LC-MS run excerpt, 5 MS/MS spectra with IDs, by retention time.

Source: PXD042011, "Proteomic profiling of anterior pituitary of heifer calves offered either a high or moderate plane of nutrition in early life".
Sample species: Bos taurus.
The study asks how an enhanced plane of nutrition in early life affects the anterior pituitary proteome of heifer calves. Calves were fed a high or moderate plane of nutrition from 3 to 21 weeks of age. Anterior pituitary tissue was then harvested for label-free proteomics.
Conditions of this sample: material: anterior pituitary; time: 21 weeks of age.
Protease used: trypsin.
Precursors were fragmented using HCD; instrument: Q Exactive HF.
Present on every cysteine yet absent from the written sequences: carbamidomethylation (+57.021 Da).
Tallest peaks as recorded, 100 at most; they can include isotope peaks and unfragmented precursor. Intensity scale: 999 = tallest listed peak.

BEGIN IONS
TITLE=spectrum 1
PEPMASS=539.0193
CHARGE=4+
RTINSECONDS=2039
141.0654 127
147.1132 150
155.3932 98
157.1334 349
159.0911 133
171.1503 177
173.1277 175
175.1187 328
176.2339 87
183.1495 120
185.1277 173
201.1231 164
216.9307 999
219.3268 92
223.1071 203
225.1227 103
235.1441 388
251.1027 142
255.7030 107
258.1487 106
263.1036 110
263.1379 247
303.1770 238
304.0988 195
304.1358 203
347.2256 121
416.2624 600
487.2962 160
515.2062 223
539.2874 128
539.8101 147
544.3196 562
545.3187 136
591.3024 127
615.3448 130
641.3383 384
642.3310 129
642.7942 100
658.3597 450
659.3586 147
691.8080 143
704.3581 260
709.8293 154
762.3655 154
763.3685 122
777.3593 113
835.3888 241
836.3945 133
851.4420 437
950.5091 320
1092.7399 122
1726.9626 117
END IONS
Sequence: VYIHHMSPSGGTDINGALQR, 0.90
Mods: none | Molecular formula: C92H145N29O29S | Calculated monoisotopic mass: 2152.0484 Da | Protein match: Inter-alpha-trypsin inhibitor heavy chain H5 (ITIH5, A2VE29) | Measured neutral mass: 2152.048 Da
Annotated peaks:
ion	m/z
y3	416.26
y5	544.32
y6	658.36
a2	235.14
y6-NH3	641.34
y1	175.12
b2	263.14
y2	303.18
internal-PSGGTD	515.21
y4	487.30
y6 M+1	659.36
b13^2	691.81
y5 M+1	545.32

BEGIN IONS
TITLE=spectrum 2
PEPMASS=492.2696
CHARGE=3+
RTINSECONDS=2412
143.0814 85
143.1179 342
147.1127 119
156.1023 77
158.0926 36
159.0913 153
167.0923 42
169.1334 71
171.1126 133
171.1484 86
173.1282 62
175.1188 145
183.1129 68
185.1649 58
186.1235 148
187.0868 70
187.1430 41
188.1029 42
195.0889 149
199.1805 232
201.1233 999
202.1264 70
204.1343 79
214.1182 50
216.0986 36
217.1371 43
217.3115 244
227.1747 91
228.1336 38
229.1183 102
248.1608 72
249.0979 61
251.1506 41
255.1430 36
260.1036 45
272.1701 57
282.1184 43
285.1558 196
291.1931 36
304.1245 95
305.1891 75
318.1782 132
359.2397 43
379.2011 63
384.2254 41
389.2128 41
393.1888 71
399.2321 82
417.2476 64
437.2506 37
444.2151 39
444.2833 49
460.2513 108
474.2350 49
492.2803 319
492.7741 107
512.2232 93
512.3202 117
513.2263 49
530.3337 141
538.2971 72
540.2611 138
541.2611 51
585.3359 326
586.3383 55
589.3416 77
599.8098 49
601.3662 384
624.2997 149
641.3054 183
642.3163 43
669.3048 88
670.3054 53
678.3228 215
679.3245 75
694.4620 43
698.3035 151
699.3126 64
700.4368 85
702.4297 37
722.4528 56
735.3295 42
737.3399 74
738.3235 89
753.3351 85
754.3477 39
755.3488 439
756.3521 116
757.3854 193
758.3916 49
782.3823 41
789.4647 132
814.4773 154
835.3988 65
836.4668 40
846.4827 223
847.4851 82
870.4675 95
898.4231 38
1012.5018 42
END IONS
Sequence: IERLPLEGSTMTK, 0.90
Mods: none | Molecular formula: C63H111N17O21S | Calculated monoisotopic mass: 1473.7861 Da | Protein match: Nidogen-1 (NID1, A6QNS6) | Measured neutral mass: 1473.787 Da
Annotated peaks:
ion	m/z
y6	624.30
y1	147.11
b4	512.32
y7	753.34
b3	399.23
b5^2	305.19
y2	248.16
b7-H2O^2	417.25
y3	379.20
b6	722.45
a6	694.46
y7-H2O	735.33
Probably mixed in: HGSLGFLPR/2 at m/z 492.28, with y1 175.12, b2 195.09, y2 272.17, b3 282.12, y5 589.34, y6 702.43, y7 789.46, y8 846.48

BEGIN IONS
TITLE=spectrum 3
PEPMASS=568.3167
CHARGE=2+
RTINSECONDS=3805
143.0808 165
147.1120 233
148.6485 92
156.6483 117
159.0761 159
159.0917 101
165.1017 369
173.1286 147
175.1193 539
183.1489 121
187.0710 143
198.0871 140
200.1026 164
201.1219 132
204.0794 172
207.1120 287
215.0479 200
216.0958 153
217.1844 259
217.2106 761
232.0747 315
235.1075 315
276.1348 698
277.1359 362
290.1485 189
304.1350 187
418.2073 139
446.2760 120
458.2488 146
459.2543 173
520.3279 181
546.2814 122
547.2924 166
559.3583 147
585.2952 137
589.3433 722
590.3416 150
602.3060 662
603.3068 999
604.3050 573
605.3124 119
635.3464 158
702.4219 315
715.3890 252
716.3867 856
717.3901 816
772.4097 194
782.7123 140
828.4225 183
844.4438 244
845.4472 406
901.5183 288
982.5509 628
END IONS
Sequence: YAAQLPAVFR, 0.98
Mods: none | Molecular formula: C54H82N14O13 | Calculated monoisotopic mass: 1134.6186 Da | Protein match: Proline, glutamate and leucine rich protein 1 (PELP1, E1BDV5) | Measured neutral mass: 1134.619 Da
Annotated peaks:
ion	m/z
y5	589.34
y1	175.12
b2	235.11
y6	702.42
y8	901.52
a2	207.11
b7	715.39
b5	547.29
y5 M+1	590.34

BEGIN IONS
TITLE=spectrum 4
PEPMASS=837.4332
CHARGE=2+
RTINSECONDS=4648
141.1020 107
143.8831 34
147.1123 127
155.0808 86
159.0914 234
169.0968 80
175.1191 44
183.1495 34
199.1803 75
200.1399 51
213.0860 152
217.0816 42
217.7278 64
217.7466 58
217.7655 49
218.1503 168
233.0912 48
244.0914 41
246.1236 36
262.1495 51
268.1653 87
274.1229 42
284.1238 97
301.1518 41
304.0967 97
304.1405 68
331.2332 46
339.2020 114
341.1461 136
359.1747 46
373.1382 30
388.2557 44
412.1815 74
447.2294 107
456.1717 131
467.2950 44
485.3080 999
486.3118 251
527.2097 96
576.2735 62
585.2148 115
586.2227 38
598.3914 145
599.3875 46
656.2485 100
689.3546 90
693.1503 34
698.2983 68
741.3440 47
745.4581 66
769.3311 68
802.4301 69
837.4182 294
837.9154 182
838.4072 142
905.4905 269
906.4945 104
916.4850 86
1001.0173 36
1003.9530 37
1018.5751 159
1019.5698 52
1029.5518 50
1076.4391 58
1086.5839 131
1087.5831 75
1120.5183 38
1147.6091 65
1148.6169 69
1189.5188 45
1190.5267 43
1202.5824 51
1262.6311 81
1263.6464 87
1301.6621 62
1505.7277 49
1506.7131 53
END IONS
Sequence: VSWNTGLNLLEGQSR, 0.99
Mods: none | Molecular formula: C72H116N22O24 | Calculated monoisotopic mass: 1672.8533 Da | Protein match: FRAS1-related extracellular matrix protein 1 (FREM1, E1BN52) | Measured neutral mass: 1672.852 Da
Annotated peaks:
ion	m/z
imm W	159.09
y10	1086.58
y4	447.23
y6	689.35
y8	916.49
b2-H2O	169.10
y10 M+1	1087.58
y7	802.43
y12	1301.66
y5	576.27
y2	262.15
y9	1029.55
b7-NH3	741.34
y1	175.12
Probably mixed in: FYSEELSALQKACK/2 at m/z 837.41, with y1 147.11, b4 527.21, b5 656.25, b6 769.33, y10 1147.61

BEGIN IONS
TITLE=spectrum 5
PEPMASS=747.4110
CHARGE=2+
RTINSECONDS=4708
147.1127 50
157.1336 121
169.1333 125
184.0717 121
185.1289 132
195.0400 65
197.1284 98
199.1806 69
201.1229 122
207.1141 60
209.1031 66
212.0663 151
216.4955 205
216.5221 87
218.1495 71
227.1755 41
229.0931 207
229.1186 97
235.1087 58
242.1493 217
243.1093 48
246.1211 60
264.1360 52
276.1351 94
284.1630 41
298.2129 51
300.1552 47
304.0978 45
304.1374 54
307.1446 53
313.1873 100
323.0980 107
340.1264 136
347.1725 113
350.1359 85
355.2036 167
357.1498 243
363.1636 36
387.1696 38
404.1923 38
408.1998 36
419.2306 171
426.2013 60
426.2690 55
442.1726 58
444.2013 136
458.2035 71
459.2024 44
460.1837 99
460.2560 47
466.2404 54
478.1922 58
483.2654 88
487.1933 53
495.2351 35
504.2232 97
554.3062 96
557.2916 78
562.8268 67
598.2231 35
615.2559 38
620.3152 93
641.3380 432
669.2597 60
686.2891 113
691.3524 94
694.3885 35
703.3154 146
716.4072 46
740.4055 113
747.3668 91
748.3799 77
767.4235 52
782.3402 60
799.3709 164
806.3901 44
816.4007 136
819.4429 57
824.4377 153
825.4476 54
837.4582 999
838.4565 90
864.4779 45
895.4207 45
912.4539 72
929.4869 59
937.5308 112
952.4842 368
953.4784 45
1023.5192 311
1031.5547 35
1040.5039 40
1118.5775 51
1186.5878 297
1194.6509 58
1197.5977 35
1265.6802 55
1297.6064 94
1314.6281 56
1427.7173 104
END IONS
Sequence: DIASGLIGPLIHCK, 0.90
Mods: only the fixed ones | Molecular formula: C66H112N18O19S | Calculated monoisotopic mass: 1492.8072 Da | Protein match: ferroxidase (CP, A0A3Q1NJB1) | Measured neutral mass: 1492.807 Da
Annotated peaks:
ion	m/z
b9	824.44
b5	444.20
a2	201.12
b10	937.53
b2	229.12
b6	557.29
b5-H2O	426.20
y11	1194.65
y12	1265.68
b9 M+1	825.45
y2	307.14
y6	767.42
y1	147.11
b3	300.16